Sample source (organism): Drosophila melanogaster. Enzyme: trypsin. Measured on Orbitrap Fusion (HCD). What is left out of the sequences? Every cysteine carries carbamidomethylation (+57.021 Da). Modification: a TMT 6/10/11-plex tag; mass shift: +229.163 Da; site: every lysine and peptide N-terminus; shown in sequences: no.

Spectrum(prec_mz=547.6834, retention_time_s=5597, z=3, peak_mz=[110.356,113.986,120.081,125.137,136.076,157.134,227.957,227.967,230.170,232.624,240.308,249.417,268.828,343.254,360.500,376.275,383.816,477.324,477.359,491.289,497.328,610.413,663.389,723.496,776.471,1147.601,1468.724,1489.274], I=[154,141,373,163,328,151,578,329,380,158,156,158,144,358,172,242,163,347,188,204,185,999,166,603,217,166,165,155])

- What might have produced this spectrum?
  IPGLLAALDATK 0.99

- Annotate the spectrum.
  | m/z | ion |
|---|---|
| 610.413 | b4 |
| 723.496 | b5 |
| 230.170 | intact tag |
| 343.254 | b1 |
| 477.324 | y2 |
| 376.275 | y1 |
| 776.471 | y5 |
| 497.328 | b3 |
| 663.389 | y4 |